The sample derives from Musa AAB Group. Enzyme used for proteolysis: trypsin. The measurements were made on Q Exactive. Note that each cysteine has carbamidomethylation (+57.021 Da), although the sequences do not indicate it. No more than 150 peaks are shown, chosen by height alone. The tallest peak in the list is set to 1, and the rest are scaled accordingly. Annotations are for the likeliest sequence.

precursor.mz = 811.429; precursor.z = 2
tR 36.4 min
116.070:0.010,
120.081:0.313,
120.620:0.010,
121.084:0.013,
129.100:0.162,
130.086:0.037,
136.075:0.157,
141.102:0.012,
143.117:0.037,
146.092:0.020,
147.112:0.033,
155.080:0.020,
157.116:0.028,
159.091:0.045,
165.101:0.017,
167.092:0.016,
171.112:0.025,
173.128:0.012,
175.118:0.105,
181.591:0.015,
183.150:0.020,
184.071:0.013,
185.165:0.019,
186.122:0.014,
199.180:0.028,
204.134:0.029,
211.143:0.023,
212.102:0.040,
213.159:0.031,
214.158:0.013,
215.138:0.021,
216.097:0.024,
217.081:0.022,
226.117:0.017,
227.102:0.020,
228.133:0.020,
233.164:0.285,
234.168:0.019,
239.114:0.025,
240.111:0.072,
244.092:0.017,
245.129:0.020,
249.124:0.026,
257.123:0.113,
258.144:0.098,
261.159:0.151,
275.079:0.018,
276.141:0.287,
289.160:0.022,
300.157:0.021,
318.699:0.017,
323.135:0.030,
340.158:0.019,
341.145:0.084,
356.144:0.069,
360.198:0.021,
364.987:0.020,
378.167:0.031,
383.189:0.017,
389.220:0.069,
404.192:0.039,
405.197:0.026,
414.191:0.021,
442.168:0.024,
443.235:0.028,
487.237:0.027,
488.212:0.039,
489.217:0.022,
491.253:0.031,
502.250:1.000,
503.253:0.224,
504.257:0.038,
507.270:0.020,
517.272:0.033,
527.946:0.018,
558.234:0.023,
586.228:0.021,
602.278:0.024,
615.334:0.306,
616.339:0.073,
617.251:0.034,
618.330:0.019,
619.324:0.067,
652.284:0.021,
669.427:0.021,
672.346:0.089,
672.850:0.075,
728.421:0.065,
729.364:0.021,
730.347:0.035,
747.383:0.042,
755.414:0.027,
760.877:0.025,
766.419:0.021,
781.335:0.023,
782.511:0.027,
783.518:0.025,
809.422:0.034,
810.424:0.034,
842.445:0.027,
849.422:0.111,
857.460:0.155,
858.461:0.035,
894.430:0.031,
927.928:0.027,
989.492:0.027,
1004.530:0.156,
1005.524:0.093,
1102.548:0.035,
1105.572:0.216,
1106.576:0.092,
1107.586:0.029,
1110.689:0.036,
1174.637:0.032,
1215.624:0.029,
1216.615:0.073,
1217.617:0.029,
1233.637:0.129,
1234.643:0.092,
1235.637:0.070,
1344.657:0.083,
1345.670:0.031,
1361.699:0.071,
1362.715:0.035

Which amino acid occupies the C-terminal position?
K, lysine.

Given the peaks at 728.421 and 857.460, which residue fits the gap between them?
Measured gap 129.039 versus residue mass 129.043: a match to glutamate (E).

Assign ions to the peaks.
502.250 [y4]; 120.081 [imm. F]; 615.334 [y5]; 233.164 [a2]; 503.253 [y4 iso1]; 1105.572 [y9]; 129.100 [y1-H2O]; 1004.530 [y8]; 857.460 [y7]; 261.159 [b2]; 1233.637 [y10]; 257.123 [internal QQ]; 258.144 [y2-H2O]; 1234.643 [y10 iso1]; 1106.576 [y9 iso1]; 672.346 [y11-H2O²⁺]; 1344.657 [y11-NH3]; 672.850 [y11-H2O²⁺ iso1]; 1216.615 [y10-NH3]; 616.339 [y5 iso1]; 1361.699 [y11]; 1235.637 [y10 iso2]; 389.220 [b3]; 356.144 [internal PEE]; 728.421 [y6]; 747.383 [b6-H2O]; 404.192 [internal FQQ]; 504.257 [y4 iso2]; 130.086 [y1-NH3]; 858.461 [y7 iso1]; 517.272 [b4]; 147.112 [y1]; 378.167 [internal TFE]; 491.253 [internal TFEI]; 1345.670 [y11-NH3 iso1]; 894.430 [b7]; 1217.617 [y10-NH3 iso1]; 1107.586 [y9 iso2]; 1215.624 [y10-H2O]; 989.492 [b8-H2O]; 249.124 [internal TF]; 211.143 [internal LP]; 183.150 [internal LP-CO]; 227.102 [internal PE]; 618.330 [b5]; 234.168 [a2 iso1]; 121.084 [imm. F iso1]

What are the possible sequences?
IFQQTFEILPEEK
How sure: 0.99
Other contenders: none found